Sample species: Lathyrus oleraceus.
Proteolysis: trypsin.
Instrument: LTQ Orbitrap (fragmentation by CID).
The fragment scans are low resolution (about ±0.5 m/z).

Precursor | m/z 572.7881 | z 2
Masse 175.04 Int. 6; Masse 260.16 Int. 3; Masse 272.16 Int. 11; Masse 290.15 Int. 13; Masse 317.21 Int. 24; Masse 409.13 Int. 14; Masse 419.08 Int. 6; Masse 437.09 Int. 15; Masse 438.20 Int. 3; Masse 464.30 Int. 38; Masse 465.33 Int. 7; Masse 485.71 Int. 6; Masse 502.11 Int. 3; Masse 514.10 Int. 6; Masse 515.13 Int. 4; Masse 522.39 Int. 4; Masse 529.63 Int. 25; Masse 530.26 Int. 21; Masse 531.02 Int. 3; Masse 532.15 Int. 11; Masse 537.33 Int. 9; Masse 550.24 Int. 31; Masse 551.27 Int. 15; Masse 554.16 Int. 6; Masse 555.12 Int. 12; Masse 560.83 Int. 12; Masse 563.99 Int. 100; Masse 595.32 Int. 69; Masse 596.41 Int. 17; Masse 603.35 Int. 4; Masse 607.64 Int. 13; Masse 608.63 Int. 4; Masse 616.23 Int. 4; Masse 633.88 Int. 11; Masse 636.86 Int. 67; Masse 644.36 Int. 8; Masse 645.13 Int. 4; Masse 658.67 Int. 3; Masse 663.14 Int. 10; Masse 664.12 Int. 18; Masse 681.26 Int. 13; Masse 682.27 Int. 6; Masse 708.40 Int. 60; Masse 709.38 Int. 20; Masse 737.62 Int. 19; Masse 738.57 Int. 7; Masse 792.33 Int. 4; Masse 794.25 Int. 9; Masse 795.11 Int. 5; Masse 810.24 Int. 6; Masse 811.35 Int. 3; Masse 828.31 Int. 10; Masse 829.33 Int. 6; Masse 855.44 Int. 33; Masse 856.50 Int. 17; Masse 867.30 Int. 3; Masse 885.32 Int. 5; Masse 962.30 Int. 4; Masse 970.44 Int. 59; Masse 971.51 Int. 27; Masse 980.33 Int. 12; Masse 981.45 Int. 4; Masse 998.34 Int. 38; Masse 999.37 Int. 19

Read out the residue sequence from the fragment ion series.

Converting the precursor at m/z 572.7881 (2+) to neutral mass gives 1143.562 Da.

y-ion series, C-terminus onward, starting at 19.018 (water plus a proton):
y2 260.16: +241.14 = tentatively K/Q + L/I, order unknown
y3 317.21: +57.05 = G
y4 464.30: +147.09 = F
y5 595.32: +131.02 = M
y6 708.40: +113.08 = L/I
y7 855.44: +147.04 = F
y8 970.44: +115.00 = D
Final y -> MH+: 174.13 = tentatively A + C, or S + S, order unknown

Reading the b ions from the N-terminus, with a proton (1.007) as the start:
b2 175.04: +174.03 = tentatively A + C, or S + S, order unknown
b3 290.15: +115.11 = D
b4 437.09: +146.94 = F
b5 550.24: +113.15 = L/I
b6 681.26: +131.02 = M
b7 828.31: +147.05 = F
b8 885.32: +57.01 = G
b9 998.34: +113.02 = L/I
Interval from the last b ion to the full peptide (MH+ less H2O): 128.22 = K/Q

Combined: [174.03]DFLMFGL(K/Q). These steps give only the mass of each gap. Read L as L or I.

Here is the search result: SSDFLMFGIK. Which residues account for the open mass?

Gap 174.03 -> SS (174.064)
The peptide's calculated mass is 1143.563 Da.

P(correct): 0.99
Ions assigned:
175.04	b(2)
260.16	y(2)
272.16	b(3)-H2O
290.15	b(3)
317.21	y(3)
409.13	a(4)
419.08	b(4)-H2O
437.09	b(4)
438.20	b(4)+i
464.30	y(4)
465.33	y(4)+i
485.71	y(8)(2+)
532.15	b(5)-H2O
550.24	b(5)
551.27	b(5)+i
563.99	parent-H2O(2+)
595.32	y(5)
596.41	y(5)+i
681.26	b(6)
682.27	b(6)+i
708.40	y(6)
709.38	y(6)+i
828.31	b(7)
829.33	b(7)+i
855.44	y(7)
856.50	y(7)+i
867.30	b(8)-H2O
885.32	b(8)
970.44	y(8)
971.51	y(8)+i
998.34	b(9)
999.37	b(9)+i